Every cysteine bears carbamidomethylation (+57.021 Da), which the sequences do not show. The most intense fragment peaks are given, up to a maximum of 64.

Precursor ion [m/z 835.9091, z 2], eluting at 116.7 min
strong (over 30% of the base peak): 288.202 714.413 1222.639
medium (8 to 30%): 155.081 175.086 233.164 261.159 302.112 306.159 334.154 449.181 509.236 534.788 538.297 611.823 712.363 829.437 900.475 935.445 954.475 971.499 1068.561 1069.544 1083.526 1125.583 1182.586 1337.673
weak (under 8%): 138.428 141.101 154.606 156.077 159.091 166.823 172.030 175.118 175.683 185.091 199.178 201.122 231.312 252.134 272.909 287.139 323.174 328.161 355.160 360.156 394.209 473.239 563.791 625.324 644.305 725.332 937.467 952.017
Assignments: y6 = 714.413, y12 = 1222.639, y2 = 288.202, y10 = 1068.561, y12²⁺ = 611.823, a2 = 306.159, y8 = 900.475, y11 = 1125.583, y7 = 829.437, y10²⁺ = 534.788, b2 = 334.154, internal PGPAAD = 509.236, b3 = 449.181, internal WD = 302.112, y9 = 971.499, internal PG = 155.081, y9-NH3 = 954.475, y13 = 1337.673, internal PAAD = 355.160, y1 = 175.118, internal PGPAA = 394.209, imm(W) = 159.091, internal PGP = 252.134
Best hit: FWDPGPAADPLTDLR
Match probability: 99%
Runners-up: n/a
Mods: none; Precursor mass error: -3.8 ppm; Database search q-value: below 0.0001; Protein: Phospholipid-transporting ATPase ABCA7 (ABCA7, Q8IZY2); Residues the ladder does not order: F1-W2, P10-D13

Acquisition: Source organism: Homo sapiens. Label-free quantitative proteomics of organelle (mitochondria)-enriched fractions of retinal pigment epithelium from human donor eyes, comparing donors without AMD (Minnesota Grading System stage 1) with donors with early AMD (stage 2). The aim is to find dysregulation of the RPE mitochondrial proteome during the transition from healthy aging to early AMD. RPE pellets freeze/thawed, differential centrifugation to organelle-enriched fraction; surfactant cocktail extraction, precipitation, on-pellet tryptic digestion; nano-LC (65 cm C18, 180 min) Orbitrap Fusion Lumos DDA, HCD, 240k MS1 (IonStar label-free). Sample details: material: retinal pigment epithelium, organelle-enriched fraction; clinical group: early AMD (Minnesota Grading System stage 2). Digestion: trypsin. Data were collected on Orbitrap Fusion Lumos.